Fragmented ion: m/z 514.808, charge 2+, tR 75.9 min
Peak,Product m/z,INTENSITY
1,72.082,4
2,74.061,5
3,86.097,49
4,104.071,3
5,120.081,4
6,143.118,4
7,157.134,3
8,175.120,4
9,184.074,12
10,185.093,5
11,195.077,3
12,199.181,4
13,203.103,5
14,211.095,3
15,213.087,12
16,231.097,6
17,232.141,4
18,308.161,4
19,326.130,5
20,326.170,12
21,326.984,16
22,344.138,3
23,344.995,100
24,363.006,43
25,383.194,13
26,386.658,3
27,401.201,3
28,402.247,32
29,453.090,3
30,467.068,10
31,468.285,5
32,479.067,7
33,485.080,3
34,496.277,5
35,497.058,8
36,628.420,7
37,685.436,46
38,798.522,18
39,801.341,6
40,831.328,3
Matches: {"ETLGIIGLGR": "99%"}
Modified residues: none
Formula: C45H81N13O14
Monoisotopic mass: 1027.6026 Da
Observed mass: 1027.601 Da
Order not shown by the fragments: E1-T2, G7-L8
Fragment ions: immonium T at 74.061, immonium L/I at 86.097, y1 at 175.120, a2 at 203.103, b2-H2O at 213.087, b2 at 231.097, y2 at 232.141, b3-H2O at 326.170, b4-H2O at 383.194, b4 at 401.201, y4 at 402.247, b5-H2O at 496.277, y6 at 628.420, y7 at 685.436, y8 at 798.522

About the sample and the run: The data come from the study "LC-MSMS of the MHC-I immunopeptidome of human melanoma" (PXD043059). Organism: Homo sapiens. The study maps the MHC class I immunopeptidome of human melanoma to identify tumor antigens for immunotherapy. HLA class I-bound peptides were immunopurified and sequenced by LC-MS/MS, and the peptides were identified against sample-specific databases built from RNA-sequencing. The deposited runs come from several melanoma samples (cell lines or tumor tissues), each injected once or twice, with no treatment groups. The peptides went into the measurement without being digested by a protease. The experiment used orbitrap as its mass spectrometer.